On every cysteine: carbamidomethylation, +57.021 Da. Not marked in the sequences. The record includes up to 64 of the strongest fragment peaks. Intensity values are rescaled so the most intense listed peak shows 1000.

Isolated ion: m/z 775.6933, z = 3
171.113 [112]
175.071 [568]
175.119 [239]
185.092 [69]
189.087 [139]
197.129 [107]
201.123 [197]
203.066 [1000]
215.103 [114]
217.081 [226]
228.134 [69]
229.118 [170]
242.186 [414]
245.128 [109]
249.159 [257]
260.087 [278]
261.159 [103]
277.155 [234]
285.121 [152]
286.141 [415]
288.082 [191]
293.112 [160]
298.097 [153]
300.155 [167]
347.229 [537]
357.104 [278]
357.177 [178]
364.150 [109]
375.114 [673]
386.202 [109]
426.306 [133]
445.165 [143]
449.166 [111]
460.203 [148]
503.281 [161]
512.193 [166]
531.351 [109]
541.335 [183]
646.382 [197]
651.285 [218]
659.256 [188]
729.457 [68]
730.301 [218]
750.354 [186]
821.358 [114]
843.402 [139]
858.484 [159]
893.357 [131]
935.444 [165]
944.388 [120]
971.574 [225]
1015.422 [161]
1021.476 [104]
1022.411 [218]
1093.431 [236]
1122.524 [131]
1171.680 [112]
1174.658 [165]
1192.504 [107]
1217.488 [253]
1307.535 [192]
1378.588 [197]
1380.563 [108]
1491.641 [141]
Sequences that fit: {"SDGDIDVCHFAYEAVDALKLS": 0.90}
PTMs: only the fixed ones; Molecular formula: C101H153N25O36S; Theoretical neutral mass: 2324.0631 Da; Protein's organism: Dreissena polymorpha
Explained peaks: [(175.071, "a2"), (201.123, "y2-H2O"), (203.066, "b2"), (260.087, "b3"), (286.141, "int(GDI)"), (288.082, "int(DGD)"), (300.155, "int(EAV)"), (347.229, "y3"), (357.104, "b4-H2O"), (357.177, "int(AVDA)"), (364.150, "int(AYE)"), (375.114, "b4"), (426.306, "int(ALKL)"), (445.165, "int(CHF)"), (512.193, "int(DVCH)"), (531.351, "y5"), (646.382, "y6"), (1217.488, "b11"), (1380.563, "b12")]

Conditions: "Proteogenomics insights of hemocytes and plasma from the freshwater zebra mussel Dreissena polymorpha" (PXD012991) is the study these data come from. Organism: Dreissena polymorpha. Proteolysis: trypsin. Measurements were performed with Q Exactive as the instrument.